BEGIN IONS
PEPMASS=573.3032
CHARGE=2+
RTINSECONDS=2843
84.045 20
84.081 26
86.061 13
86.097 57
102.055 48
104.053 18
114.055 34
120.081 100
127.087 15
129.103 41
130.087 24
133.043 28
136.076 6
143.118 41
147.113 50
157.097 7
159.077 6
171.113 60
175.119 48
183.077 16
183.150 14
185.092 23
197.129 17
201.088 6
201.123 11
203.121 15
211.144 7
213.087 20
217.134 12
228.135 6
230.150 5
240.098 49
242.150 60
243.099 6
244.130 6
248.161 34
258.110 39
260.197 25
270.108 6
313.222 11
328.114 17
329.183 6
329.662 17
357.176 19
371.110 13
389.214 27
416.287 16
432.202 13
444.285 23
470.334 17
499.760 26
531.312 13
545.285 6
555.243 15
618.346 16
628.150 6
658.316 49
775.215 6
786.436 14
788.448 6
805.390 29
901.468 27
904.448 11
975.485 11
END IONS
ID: VAAVFPGDVDR
Estimated confidence: 0.99
PTMs: none
Chemical formula: C51H80N14O16
Precursor mass error: +3.6 ppm
Intensity explained: 32%
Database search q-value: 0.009
Source protein: Alpha-1,4 glucan phosphorylase (PYGM, A0ABI8AR59)
Observed mass: 1144.592 Da
Peaks accounted for: 120.081: immonium F, 143.118: a2, 171.113: b2, 175.119: y1, 242.150: b3, 270.108: internal-PGD, 329.662: y6^2+, 389.214: y3, 658.316: y6, 805.390: y7, 904.448: y8, 975.485: y9

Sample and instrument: Organism of origin: Felis catus. Conditions of this sample: material: brain tissue; health: healthy. Peptides were produced with trypsin as the protease. The instrument was Q Exactive HF, and the fragmentation method was HCD.